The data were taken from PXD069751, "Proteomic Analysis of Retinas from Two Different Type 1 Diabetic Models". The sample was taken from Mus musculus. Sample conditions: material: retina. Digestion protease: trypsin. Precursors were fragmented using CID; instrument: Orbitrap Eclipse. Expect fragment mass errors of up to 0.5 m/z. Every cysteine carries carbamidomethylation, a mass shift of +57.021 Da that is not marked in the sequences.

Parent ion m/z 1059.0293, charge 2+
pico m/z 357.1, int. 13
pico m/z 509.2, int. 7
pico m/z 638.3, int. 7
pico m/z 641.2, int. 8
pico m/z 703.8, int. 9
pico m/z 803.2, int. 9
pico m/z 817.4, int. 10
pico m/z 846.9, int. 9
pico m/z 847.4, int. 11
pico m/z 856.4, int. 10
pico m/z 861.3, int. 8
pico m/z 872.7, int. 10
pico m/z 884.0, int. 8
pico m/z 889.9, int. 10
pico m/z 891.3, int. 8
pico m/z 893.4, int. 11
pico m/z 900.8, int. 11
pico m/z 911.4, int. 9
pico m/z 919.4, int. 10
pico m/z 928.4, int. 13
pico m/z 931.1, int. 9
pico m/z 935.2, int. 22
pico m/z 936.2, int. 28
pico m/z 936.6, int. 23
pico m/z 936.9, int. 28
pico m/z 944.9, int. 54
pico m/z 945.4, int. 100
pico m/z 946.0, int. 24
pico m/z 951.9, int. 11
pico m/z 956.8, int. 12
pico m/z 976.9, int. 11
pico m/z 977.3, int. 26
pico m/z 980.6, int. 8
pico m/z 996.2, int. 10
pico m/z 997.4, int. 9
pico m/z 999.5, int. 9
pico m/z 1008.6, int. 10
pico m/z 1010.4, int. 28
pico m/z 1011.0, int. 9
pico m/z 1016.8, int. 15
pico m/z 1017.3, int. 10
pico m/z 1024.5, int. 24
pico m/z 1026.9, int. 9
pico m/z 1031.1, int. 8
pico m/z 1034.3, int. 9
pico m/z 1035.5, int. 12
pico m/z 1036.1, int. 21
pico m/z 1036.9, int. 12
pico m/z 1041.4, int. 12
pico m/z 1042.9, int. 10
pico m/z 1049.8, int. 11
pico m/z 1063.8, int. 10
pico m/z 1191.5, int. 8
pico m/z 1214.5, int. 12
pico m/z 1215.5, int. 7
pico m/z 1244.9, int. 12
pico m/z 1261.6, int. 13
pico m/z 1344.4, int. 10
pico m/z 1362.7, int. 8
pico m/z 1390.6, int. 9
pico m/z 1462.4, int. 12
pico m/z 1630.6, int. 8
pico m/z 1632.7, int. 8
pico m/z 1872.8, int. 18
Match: QSPVDIDTATAQHDPALQPL 70%; alternatively something else 30%
Observed mass: 2116.044 Da
Peaks accounted for: 357.1 y3 | 509.2 b5-H2O | 638.3 y6 | 856.4 b8 | 945.4 b18++ | 1010.4 b10-H2O | 1049.8 prec-H2O++ | 1261.6 y12 | 1362.7 y13 | 1630.6 b16-NH3